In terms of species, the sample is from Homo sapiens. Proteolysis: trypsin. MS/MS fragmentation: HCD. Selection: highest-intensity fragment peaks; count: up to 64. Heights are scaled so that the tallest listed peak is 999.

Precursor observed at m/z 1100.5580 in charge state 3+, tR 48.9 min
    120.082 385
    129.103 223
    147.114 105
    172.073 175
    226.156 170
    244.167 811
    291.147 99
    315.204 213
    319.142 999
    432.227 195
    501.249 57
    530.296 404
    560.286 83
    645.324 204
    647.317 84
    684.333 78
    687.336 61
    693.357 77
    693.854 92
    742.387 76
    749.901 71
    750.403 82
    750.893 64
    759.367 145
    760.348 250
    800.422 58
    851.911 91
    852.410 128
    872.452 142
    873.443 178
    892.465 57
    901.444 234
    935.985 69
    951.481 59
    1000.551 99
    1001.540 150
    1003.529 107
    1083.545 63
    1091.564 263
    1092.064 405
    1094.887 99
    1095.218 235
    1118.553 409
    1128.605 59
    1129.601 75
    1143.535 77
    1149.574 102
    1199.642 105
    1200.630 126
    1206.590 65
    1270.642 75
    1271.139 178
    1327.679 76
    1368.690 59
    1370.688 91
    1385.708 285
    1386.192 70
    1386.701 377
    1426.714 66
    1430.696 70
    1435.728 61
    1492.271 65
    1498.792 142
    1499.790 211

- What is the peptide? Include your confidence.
  NGFIQSLKDDPSQSANVLGEAQKLNDSQAPK
Confidence: confident, 99%
Not ruled out: n/a

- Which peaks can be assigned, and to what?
  147.114 is y1+ | 244.167 is y2+ | 315.204 is y3+ | 530.296 is y5+ | 645.324 is y6+ | 759.367 is y7+ | 872.452 is y8+ | 1000.551 is y9+ | 1128.605 is y10+ | 1199.642 is y11+ | 1385.708 is y13+ | 693.357 is y13++ | 1498.792 is y14+ | 749.901 is y14++ | 1091.564 is y21++ | 1206.590 is y23++ | 1270.642 is y24++ | 1370.688 is y26++ | 172.073 is b2+ | 319.142 is b3+ | 432.227 is b4+ | 560.286 is b5+ | 647.317 is b6+ | 1003.529 is b9+ | 1118.553 is b10+ | 1430.696 is b13+ | 851.911 is b16++ | 901.444 is b17++ | 129.103 is y1-H2O+ | 226.156 is y2-H2O+ | 1368.690 is y13-NH3+ | 742.387 is b7-H2O+ | 291.147 is a3+ | 1094.887 is parent-NH3+++ | 120.082 is F immonium | 693.854 is y13++ 13C | 750.403 is y14++ 13C | 852.410 is b16++ 13C | 1092.064 is y21++ 13C | 1095.218 is parent-NH3+++ 13C | 1129.601 is y10+ 13C | 1271.139 is y24++ 13C | 1386.701 is y13+ 13C | 1499.790 is y14+ 13C

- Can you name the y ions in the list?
  y1, y2, y3, y5, y6, y7, y8, y9, y10, y11, y13, y14, y21, y23, y24 and y26.

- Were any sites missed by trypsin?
  The peptide has 2, after K8 and K23.

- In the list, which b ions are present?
  b2, b3, b4, b5, b6, b9, b10, b13, b16 and b17.